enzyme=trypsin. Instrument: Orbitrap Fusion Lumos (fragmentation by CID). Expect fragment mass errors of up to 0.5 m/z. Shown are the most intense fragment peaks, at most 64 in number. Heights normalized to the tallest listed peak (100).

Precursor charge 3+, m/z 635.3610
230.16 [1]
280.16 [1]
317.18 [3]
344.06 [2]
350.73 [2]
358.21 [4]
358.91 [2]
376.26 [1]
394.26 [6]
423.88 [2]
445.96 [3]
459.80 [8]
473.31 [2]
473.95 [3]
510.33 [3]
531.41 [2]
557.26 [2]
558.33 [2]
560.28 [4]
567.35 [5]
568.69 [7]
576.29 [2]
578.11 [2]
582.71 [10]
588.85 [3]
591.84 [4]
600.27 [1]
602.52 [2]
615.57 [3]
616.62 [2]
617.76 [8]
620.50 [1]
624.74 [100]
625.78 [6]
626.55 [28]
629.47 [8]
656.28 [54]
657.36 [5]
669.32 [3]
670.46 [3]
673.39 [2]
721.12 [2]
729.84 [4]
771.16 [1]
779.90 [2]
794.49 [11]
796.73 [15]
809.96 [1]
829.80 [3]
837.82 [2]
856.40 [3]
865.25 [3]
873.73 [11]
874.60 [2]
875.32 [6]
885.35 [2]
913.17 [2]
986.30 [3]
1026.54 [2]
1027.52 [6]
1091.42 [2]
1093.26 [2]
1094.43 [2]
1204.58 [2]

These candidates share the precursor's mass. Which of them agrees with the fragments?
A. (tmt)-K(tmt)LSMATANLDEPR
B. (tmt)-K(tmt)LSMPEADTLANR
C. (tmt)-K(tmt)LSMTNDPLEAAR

C, peptide (tmt)-K(tmt)LSMTNDPLEAAR.

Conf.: 99%
Fragment matches:
- y_3, 317.18
- y_6, 656.28
- y_9, 986.30
- y_11, 1204.58
- b_3(2+), 394.26
- b_4(2+), 459.80
- b_5(2+), 510.33
- b_6(2+), 567.35
- b_7(2+), 624.74
- b_8(2+), 673.39
- b_9(2+), 729.84
- b_10(2+), 794.49
- b_11(2+), 829.80
- precursor-H2O(3+), 629.47
- y_6 iso1, 657.36